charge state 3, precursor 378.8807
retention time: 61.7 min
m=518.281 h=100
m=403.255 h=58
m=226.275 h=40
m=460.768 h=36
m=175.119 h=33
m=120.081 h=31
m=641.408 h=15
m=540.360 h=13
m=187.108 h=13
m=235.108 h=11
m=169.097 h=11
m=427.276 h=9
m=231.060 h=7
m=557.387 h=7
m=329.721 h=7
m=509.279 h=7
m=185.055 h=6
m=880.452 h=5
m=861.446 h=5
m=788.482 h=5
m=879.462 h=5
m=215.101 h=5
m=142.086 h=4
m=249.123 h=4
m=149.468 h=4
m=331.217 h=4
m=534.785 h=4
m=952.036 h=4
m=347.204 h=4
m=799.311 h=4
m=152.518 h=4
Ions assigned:
- 175.119: y1
- 331.217: y2
- 557.387: y4
- 329.721: y5++
- 403.255: y6++
- 460.768: y7++
- 518.281: y8++
- 215.101: b2
- 427.276: y3-NH3
- 540.360: y4-NH3
- 641.408: y5-NH3
- 788.482: y6-NH3
- 509.279: y8-H2O++
- 187.108: a2
- 231.060: internal-DD
- 249.123: internal-FT
- 120.081: immonium F
Leading candidate: VDDFTLLRR
Estimated confidence: 99%
Other possibilities: none
Modified residues: none
Elemental formula: C50H83N15O15
Calculated monoisotopic mass: 1133.6193 Da
Share of listed intensity explained: 77%
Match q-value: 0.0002
Observed mass: 1133.620 Da

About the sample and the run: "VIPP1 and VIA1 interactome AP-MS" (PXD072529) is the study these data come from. The study covers Synechocystis sp. PCC 6803 and Chlamydomonas reinhardtii. The sample: extract: co-immunoprecipitation eluate, in-gel trypsin digest. The protein sample was treated with trypsin for digestion. Spectra were acquired by HCD fragmentation.